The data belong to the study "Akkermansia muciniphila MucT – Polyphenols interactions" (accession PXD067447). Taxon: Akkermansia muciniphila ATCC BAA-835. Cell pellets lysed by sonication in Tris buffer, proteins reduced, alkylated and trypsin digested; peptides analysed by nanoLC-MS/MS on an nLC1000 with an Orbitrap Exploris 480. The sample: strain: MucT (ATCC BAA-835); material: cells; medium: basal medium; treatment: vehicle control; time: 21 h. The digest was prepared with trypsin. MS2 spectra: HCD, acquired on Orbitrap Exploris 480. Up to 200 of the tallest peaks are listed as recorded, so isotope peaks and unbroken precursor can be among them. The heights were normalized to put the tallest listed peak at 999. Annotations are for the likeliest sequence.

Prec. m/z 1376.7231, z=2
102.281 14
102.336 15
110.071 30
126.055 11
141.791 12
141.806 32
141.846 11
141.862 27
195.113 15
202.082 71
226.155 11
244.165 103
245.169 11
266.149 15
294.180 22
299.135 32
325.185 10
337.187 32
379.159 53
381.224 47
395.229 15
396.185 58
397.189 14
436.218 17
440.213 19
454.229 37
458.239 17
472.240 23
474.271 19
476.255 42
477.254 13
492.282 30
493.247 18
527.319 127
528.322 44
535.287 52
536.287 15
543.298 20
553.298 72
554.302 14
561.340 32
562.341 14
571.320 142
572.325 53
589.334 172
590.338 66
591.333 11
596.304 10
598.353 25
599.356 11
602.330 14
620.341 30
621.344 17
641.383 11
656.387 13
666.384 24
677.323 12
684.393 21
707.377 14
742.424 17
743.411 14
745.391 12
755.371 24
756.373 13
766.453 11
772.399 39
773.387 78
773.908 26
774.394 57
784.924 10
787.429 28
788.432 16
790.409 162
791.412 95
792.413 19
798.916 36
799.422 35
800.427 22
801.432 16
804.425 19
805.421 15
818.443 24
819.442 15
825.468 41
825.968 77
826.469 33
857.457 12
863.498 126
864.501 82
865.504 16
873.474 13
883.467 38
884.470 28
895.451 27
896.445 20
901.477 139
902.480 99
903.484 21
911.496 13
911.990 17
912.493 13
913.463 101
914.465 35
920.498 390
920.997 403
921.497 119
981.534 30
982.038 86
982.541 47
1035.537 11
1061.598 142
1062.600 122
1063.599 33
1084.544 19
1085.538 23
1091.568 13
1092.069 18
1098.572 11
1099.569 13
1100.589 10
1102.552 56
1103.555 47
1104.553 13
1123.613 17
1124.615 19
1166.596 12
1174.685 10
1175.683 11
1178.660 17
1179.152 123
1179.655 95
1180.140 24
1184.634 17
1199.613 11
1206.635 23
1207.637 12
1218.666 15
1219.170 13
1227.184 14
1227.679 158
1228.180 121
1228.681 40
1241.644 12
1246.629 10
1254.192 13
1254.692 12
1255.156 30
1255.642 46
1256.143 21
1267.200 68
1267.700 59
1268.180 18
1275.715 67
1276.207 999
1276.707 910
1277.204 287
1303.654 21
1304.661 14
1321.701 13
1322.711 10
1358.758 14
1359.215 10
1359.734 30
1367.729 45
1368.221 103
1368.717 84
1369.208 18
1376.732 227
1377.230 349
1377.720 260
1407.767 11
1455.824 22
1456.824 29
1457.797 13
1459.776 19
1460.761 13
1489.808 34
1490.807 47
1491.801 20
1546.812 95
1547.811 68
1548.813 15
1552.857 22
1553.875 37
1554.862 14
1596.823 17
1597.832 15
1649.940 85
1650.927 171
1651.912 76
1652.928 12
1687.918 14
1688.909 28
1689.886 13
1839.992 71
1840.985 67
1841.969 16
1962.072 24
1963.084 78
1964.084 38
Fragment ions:
244.165: y2+
381.224: y3+
641.383: y5+
742.424: y6+
1184.634: y10+
1321.701: y11+
1546.812: y14+
773.908: y14++
1839.992: y17+
920.498: y17++
1091.568: y20++
472.240: b5+
684.393: b7+
913.463: b9+
1206.635: b12+
1255.156: b24++
226.155: y2-H2O+
911.496: y17-H2O++
911.990: y17-NH3++
1268.180: y24-NH3++
454.229: b5-H2O+
553.298: b6-H2O+
666.384: b7-H2O+
895.451: b9-H2O+
1246.629: b24-NH3++
1367.729: parent-H2O++
1368.221: parent-NH3++
1376.732: parent++
294.180: internal-PPV
325.185: internal-VPGA
440.213: internal-LNDP
110.071: Imm-H
245.169: y2+ 13C
554.302: b6-H2O+ 13C
912.493: y17-NH3++ 13C
914.465: b9+ 13C
920.997: y17++ 13C
921.497: y17++ 13C2
1092.069: y20++ 13C
1207.637: b12+ 13C
1322.711: y11+ 13C
1368.717: parent-NH3++ 13C
1369.208: parent-NH3++ 13C2
1377.230: parent++ 13C
1377.720: parent++ 13C2
1547.811: y14+ 13C
1548.813: y14+ 13C2
1840.985: y17+ 13C
Possible peptides:
1. EAGLTVLNDPPVPGAHNTQVTFLHPK, probability 0.90
Chemical formula: C124H194N34O37
Theoretical neutral mass: 2751.4344 Da
Precursor mass error: -1.0 ppm
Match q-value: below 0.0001
Taxon: Akkermansia muciniphila
Residues whose order the peaks leave open: E1-T5, N8-D9, P10-V12, P13-A15, N17-V20, F22-L23, P25-K26
Probable co-eluting peptide: SNPPPPSIPGGTPPPPSIPTPPAAPSVPK (2+, m/z 1376.24): b2+ 202.082, b3+ 299.135, b4+ 396.185, y5+ 527.319, y6+ 598.353, b7+ 677.323, b8+ 790.409, y9+ 863.498, y11+ 1061.598, b12+ 1102.552, y12+ 1174.685, b13+ 1199.613, y15+ 1455.824, y21+ 1962.072